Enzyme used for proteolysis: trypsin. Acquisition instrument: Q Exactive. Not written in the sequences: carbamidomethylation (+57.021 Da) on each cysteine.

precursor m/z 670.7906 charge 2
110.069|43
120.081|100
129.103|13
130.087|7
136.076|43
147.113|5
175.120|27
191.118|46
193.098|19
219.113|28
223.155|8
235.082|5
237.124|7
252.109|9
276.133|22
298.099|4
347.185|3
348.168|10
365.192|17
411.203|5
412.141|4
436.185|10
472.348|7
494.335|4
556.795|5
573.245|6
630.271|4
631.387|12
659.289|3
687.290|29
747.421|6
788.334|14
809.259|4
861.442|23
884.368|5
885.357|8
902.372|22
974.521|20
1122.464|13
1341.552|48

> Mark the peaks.
147.113 -> y1 +K, 436.185 -> y3 +CE, 573.245 -> y4 +H, 630.271 -> y5 +G, 687.290 -> y6 +G, 788.334 -> y7 +T, 902.372 -> y8 +N, 1122.464 -> y10 +GY, 219.113 -> b2 +FA, 276.133 -> b3 +G, 129.103 -> y1-H2O, 130.087 -> y1-NH3, 884.368 -> y8-H2O, 885.357 -> y8-NH3, 191.118 -> a2, 252.109 -> GGH internal, 298.099 -> HC internal, 412.141 -> GGHC internal, 110.069 -> Imm-H, 120.081 -> Imm-F, 136.076 -> Imm-Y

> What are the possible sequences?
1. FAGYNTGGHCEK [high, 99%]
Probably co-isolated: LNHIDDSIQKR, charge 2, m/z 669.86; its peaks: 175.120 -> y1, 365.192 -> b3, 631.387 -> y5, 861.442 -> y7, 974.521 -> y8